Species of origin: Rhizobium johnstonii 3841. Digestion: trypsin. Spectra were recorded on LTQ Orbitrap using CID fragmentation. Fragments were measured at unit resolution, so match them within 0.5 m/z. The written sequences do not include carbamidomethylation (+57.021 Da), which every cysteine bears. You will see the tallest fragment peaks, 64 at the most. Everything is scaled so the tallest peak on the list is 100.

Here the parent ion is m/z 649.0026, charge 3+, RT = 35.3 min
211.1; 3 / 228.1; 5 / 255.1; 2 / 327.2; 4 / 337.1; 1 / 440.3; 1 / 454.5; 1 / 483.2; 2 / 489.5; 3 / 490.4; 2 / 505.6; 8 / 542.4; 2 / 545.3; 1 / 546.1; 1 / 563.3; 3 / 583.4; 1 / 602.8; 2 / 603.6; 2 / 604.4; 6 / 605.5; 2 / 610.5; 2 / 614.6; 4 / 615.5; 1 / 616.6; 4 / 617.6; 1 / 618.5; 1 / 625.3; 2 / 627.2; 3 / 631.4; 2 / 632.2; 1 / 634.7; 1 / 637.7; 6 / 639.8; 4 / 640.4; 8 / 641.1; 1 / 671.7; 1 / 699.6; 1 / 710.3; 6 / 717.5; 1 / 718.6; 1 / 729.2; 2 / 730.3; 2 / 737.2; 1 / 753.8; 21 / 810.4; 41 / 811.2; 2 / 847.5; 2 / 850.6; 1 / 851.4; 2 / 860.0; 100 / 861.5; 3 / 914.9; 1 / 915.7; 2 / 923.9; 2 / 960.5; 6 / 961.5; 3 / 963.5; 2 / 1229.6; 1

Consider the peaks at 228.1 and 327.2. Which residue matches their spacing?
Delta = 99.1; match: valine (V) (residue mass 99.1).

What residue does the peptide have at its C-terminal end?
R, that is, arginine.

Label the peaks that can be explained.
604.4 (y5), 753.8 (y13²⁺), 810.4 (y14²⁺ +I), 228.1 (b2 +VQ), 327.2 (b3 +V), 640.4 (b6 +ISI), 211.1 (b2-NH3), 605.5 (y5 iso1)

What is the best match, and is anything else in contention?
VQVISITDDKEIDEANR, 99%

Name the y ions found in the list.
y5, y13 and y14.

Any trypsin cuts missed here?
1 in total, after K10.

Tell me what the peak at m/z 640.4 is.
m/z 640.4 is assigned as b6, that is, the first 6 residues (VQVISI), charge 1+.